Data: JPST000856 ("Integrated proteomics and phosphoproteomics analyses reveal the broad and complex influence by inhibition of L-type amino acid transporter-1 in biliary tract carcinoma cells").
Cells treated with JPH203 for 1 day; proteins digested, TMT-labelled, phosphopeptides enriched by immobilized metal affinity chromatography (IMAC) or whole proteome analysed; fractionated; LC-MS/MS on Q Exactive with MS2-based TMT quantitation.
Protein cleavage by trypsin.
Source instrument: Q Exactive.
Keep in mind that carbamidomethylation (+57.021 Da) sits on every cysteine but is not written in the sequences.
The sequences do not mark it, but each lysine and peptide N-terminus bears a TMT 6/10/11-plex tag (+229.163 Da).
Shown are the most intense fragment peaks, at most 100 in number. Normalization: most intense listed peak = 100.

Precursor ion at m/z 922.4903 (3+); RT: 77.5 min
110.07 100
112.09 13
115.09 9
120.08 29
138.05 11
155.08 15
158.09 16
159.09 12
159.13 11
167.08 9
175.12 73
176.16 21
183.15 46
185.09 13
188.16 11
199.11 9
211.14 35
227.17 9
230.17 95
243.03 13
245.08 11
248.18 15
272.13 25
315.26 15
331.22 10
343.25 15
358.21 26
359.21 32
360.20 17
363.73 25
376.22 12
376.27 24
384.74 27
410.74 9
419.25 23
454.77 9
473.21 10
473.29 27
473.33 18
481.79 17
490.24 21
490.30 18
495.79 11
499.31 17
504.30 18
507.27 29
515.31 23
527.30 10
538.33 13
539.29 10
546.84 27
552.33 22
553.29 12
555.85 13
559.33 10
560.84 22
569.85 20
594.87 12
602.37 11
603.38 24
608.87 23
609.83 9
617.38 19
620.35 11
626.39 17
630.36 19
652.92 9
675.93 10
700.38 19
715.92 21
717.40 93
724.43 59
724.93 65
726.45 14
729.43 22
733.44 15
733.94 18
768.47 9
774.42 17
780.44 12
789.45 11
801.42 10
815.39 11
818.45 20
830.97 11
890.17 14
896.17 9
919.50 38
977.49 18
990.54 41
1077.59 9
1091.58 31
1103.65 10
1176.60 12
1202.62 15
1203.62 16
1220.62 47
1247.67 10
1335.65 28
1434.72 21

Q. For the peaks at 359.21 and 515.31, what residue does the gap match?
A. Gap: 156.10 | Match: arginine (R) | Residue mass: 156.10

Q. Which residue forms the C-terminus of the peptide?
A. Arginine (R).

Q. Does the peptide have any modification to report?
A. The answer is yes: phosphorylation on S5.

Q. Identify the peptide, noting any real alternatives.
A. ERPRS[Phospho]AVLLVDETATTPIFANR (prob. 0.99)

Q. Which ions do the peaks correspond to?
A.
mz,ion
112.09,imm(R-NH3)
120.08,imm(F)
158.09,y1-NH3
175.12,y1
183.15,int PI-CO
199.11,int TP
211.14,int PI
227.17,int LL
230.17,whole tag
245.08,int DE
272.13,y2-NH3
331.22,a1
358.21,int PIF
359.21,b1
360.20,y3
376.22,b4-NH3^2
384.74,b4^2
419.25,b5-H3PO4^2
454.77,b6-H3PO4^2
490.24,y4-NH3
504.30,b7-H3PO4^2
507.27,y4
515.31,b2
553.29,b7^2
560.84,b8-H3PO4^2
609.83,b8^2
617.38,b9-H3PO4^2
620.35,y5
700.38,y6-NH3
715.92,b10^2
717.40,y6
724.43,b11-H3PO4^2
724.93,b11-H3PO4^2 M+1
768.47,b4
801.42,y7-NH3
818.45,y7
919.50,y8
990.54,y9
1091.58,y10
1202.62,y11-H2O
1203.62,y11-H2O M+1
1220.62,y11
1335.65,y12
1434.72,y13

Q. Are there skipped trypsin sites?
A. missed=1; after R4.

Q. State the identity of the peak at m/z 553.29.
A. The peak at m/z 553.29 is the ion b7^2, which here means the first 7 residues (ERPRSAV), charge 2+.

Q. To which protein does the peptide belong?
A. A-kinase anchor protein 13 (AKAP13, Q12802), residues 1872 to 1893.

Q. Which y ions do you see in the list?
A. y1, y3, y4, y5, y6, y7, y8, y9, y10, y11, y12 and y13.